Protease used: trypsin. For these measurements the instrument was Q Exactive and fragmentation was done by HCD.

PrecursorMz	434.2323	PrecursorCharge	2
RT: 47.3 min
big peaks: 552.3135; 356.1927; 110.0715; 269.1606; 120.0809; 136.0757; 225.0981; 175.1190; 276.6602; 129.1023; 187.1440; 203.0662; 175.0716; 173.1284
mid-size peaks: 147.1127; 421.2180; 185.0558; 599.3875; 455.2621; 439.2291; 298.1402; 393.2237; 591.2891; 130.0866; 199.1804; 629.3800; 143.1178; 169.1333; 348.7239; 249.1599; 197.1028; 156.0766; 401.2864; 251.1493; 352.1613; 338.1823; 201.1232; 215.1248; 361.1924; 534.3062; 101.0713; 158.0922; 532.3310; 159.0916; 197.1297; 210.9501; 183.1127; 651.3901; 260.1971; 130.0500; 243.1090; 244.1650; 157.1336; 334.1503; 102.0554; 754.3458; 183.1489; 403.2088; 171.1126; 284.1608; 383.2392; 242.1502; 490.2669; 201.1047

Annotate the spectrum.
{"y2": 269.1606, "y3": 356.1927, "y4": 455.2621, "y5": 552.3135, "y5^2+": 276.6602, "b2": 203.0662, "y2-H2O": 251.1493, "y3-H2O": 338.1823, "y5-H2O": 534.3062, "b2-H2O": 185.0558, "b3-H2O": 298.1402, "a2": 175.0716, "int PVS": 284.1608, "int PVSH": 421.2180, "imm(H)": 110.0715}

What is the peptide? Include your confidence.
{"DSLPVSHL": 0.99}